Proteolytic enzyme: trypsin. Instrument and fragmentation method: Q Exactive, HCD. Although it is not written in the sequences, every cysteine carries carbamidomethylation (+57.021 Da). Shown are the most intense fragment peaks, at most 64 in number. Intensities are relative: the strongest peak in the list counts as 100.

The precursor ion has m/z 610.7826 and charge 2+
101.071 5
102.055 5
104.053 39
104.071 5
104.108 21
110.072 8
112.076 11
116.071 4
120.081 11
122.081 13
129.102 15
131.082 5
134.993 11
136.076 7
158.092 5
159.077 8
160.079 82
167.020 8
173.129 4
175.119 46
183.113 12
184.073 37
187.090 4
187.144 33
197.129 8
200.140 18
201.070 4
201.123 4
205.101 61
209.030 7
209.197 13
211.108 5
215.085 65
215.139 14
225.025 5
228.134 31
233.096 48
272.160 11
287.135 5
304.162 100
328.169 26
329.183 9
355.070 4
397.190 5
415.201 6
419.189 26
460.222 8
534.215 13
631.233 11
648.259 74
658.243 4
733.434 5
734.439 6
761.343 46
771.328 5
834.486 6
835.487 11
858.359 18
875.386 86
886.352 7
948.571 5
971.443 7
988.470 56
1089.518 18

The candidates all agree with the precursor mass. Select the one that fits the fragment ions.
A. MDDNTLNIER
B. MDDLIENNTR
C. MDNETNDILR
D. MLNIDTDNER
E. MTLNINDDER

The answer is E.

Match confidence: confident
What each peak is: 175.119 [y1], 304.162 [y2], 419.189 [y3], 534.215 [y4], 648.259 [y5], 761.343 [y6], 875.386 [y7], 988.470 [y8], 1089.518 [y9], 233.096 [b2], 460.222 [b4], 158.092 [y1-NH3], 287.135 [y2-NH3], 631.233 [y5-NH3], 858.359 [y7-NH3], 971.443 [y8-NH3], 215.085 [b2-H2O], 328.169 [b3-H2O], 205.101 [a2], 187.144 [TL-CO internal], 197.129 [TL-H2O internal], 200.140 [LN-CO internal], 215.139 [TL internal], 228.134 [LN internal], 329.183 [TLN internal], 102.055 [immonium E], 104.053 [immonium M]